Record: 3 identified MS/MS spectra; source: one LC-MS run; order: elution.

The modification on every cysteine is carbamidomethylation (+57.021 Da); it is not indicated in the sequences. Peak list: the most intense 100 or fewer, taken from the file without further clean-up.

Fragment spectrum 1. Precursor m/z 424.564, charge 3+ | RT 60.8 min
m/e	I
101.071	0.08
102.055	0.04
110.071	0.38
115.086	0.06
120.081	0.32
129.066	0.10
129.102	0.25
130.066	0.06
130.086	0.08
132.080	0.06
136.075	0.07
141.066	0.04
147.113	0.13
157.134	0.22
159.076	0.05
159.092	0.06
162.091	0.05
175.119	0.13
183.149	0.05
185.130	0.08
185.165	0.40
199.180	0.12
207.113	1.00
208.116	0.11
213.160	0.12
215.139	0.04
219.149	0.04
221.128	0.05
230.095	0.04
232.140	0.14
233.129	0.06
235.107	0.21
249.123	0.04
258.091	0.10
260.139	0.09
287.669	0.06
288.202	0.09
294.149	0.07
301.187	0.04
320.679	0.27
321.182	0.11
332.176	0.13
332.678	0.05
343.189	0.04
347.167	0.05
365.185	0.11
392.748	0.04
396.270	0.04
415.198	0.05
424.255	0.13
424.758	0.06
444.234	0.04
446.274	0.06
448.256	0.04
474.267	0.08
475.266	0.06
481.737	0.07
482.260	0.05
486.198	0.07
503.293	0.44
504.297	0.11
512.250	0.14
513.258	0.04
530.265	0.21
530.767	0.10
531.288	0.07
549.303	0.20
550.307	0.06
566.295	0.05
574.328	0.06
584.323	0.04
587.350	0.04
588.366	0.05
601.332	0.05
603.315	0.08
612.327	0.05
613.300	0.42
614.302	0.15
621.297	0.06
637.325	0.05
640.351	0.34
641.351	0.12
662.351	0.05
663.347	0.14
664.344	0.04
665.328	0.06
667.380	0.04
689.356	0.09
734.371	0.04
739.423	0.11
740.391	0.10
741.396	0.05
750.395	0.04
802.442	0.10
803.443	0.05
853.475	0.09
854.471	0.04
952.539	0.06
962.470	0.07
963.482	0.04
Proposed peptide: VIPCLDVKDGR, probability 0.90
Modified residues: only the fixed ones
Chemical formula: C54H94N16O17S
Residues the ladder does not order: V1-I2, V7-K8
Assigned peaks: {"175.119": "y1", "185.165": "a2", "213.160": "b2", "232.140": "y2", "287.669": "y5++", "347.167": "y3", "481.737": "y8++", "530.265": "y9++", "530.767": "y9++ iso1", "574.328": "y5", "689.356": "y6", "802.442": "y7", "803.443": "y7 iso1", "962.470": "y8"}
Another precursor seems to contribute: TWRPATQLVHGGTLR (4+), giving y2 288.202, b3 444.234, y4 446.274, y5 503.293, b5 612.327, y6 640.351, y7 739.423

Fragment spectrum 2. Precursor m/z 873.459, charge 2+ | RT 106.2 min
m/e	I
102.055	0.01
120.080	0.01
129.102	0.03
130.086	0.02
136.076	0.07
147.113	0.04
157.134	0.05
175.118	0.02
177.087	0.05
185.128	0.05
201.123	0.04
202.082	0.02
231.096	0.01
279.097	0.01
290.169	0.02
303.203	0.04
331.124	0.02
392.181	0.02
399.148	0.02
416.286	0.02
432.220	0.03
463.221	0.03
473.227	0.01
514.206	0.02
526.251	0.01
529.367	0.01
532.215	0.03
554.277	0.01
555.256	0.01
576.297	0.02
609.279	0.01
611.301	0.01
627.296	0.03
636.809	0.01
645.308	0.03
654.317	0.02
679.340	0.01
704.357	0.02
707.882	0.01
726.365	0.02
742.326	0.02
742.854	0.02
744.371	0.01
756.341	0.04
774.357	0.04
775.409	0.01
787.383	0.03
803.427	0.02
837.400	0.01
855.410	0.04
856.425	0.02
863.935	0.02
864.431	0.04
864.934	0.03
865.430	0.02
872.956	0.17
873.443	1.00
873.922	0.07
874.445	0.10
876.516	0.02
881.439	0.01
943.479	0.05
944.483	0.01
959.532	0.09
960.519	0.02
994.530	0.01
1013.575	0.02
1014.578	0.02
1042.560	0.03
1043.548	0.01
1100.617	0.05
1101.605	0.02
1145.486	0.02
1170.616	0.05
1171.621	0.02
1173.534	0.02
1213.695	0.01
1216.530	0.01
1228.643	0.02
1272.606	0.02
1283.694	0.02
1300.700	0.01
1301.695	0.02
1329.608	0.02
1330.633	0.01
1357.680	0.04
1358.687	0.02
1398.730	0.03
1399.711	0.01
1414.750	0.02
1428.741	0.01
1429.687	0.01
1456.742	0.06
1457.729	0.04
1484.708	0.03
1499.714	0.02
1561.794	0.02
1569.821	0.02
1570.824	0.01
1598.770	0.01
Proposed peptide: ALYDLQVRPGDEVLSA, probability 0.99
Modified residues: none
Chemical formula: C77H124N20O26
Residues the ladder does not order: A1-L2, P9-D11, S15-A16
Assigned peaks: {"102.055": "imm E", "136.076": "imm Y", "157.134": "a2", "177.087": "y2", "185.128": "b2", "290.169": "y3", "392.181": "int. LYD", "399.148": "int. PGDE", "463.221": "b4", "576.297": "b5", "611.301": "int. PGDEVL", "679.340": "b12++", "704.357": "b6", "787.383": "y8", "803.427": "b7", "943.479": "y9", "944.483": "y9 iso1", "959.532": "b8", "1042.560": "y10", "1170.616": "y11", "1171.621": "y11 iso1", "1228.643": "b11", "1283.694": "y12", "1357.680": "b12", "1358.687": "b12 iso1", "1398.730": "y13", "1428.741": "a13", "1456.742": "b13", "1561.794": "y14", "1569.821": "b14", "1570.824": "b14 iso1"}

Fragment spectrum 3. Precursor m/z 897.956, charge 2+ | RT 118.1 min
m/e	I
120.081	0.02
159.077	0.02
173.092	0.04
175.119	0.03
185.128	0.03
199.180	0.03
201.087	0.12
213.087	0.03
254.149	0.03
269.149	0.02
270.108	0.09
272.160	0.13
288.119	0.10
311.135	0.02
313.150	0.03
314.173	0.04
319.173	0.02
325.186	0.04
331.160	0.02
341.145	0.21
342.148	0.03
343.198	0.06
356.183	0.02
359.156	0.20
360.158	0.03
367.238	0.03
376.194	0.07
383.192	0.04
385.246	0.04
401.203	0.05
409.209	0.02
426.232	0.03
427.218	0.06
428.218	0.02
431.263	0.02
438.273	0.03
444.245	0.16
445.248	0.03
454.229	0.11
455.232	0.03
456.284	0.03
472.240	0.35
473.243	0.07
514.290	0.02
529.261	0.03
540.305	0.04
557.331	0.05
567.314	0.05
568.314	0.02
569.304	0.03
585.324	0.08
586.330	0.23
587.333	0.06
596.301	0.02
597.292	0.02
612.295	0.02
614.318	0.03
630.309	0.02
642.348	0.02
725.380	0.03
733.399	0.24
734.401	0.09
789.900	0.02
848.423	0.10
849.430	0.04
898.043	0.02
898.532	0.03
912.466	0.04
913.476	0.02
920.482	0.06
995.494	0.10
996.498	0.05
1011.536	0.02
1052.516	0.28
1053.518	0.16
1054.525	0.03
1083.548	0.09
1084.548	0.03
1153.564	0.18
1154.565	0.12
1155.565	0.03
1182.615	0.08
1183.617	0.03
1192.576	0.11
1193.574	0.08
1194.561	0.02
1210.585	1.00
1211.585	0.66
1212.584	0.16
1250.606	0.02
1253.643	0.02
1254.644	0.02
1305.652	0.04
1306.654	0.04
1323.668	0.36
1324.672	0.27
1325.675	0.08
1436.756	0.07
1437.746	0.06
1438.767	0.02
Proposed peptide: AESALIGTGFDFPLGGSR, probability 0.99
Modified residues: none
Chemical formula: C80H123N21O26
Residues the ladder does not order: A1-E2, P13-L14, G16-S17
Assigned peaks: {"120.081": "imm F", "159.077": "int. SA", "173.092": "a2", "175.119": "y1", "185.128": "int. AL", "201.087": "b2", "254.149": "int. SAL-H2O", "270.108": "b3-H2O", "272.160": "int. SAL", "288.119": "b3", "319.173": "y3", "325.186": "int. PLGG", "331.160": "a4", "341.145": "b4-H2O", "342.148": "b4-H2O iso1", "359.156": "b4", "360.158": "int. DFP", "376.194": "y4", "385.246": "int. SALI", "401.203": "int. ESAL", "444.245": "a5", "445.248": "a5 iso1", "454.229": "b5-H2O", "455.232": "b5-H2O iso1", "472.240": "b5", "473.243": "b5 iso1", "557.331": "a6", "567.314": "b6-H2O", "568.314": "b6-H2O iso1", "569.304": "y6-NH3", "585.324": "b6", "586.330": "y6", "587.333": "y6 iso1", "642.348": "b7", "725.380": "b8-H2O", "733.399": "y7", "734.401": "y7 iso1", "848.423": "y8", "849.430": "y8 iso1", "995.494": "y9", "996.498": "y9 iso1", "1052.516": "y10", "1053.518": "y10 iso1", "1054.525": "y10 iso2", "1153.564": "y11", "1154.565": "y11 iso1", "1155.565": "y11 iso2", "1192.576": "y12-H2O", "1193.574": "y12-H2O iso1", "1210.585": "y12", "1211.585": "y12 iso1", "1212.584": "y12 iso2", "1305.652": "y13-H2O", "1306.654": "y13-H2O iso1", "1323.668": "y13", "1324.672": "y13 iso1", "1325.675": "y13 iso2", "1436.756": "y14"}
Another precursor seems to contribute: SVAENIVYGAFDVVQGK (2+), giving y4 431.263, b6 614.318, y9 920.482, y10 1083.548, y11 1182.615

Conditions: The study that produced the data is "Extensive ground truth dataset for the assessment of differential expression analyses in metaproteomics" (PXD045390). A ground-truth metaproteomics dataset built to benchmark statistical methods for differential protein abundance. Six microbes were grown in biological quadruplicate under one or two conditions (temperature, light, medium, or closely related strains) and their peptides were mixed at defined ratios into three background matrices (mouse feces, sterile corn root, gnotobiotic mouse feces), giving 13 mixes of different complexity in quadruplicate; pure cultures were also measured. Proteins were cut into peptides with trypsin. Run on Orbitrap Exploris 480, fragmented with HCD.